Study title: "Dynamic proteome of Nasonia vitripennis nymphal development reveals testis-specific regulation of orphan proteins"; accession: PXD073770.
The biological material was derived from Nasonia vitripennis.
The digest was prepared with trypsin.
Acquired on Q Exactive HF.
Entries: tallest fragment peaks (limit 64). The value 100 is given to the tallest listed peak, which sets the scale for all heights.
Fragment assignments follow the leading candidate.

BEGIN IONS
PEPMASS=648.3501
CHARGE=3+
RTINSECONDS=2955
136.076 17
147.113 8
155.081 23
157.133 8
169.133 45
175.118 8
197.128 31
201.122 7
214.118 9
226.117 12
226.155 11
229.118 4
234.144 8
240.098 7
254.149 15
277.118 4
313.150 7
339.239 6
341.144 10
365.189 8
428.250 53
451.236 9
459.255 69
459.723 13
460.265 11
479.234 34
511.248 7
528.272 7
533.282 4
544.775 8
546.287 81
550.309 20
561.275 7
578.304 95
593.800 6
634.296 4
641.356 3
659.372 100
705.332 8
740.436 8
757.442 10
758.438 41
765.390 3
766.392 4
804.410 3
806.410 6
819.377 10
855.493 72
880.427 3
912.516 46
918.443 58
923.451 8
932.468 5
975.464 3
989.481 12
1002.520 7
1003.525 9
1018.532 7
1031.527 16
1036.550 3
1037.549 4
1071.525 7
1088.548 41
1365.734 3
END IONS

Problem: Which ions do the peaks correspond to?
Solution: {"y1 +K": 147.113, "y2 +S": 234.144, "y4 +PQ": 459.255, "y5 +S": 546.287, "y6 +I": 659.372, "y7 +V": 758.438, "y8 +P": 855.493, "y8²⁺": 428.250, "y9 +G": 912.516, "y14": 1365.734, "b2 +VN": 214.118, "b5 +AGH": 479.234, "b6 +V": 578.304, "b10": 918.443, "b10²⁺": 459.723, "b11 +L": 1031.527, "b12 +G": 1088.548, "b12²⁺": 544.775, "y5-H2O": 528.272, "y6-H2O": 641.356, "y7-H2O": 740.436, "b6-NH3": 561.275, "b12-NH3": 1071.525, "a6": 550.309, "a11": 1003.525, "int PG": 155.081, "int VP-CO": 169.133, "int VP": 197.128, "int IS": 201.122, "int PQ": 226.117, "int DL": 229.118, "int VPG": 254.149, "int SPQ": 313.150, "int PGAD": 341.144, "int AGHV": 365.189, "int PGADLG": 511.248}

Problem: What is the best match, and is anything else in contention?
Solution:
* VNAGHVPGADLGPVISPQSK | 99%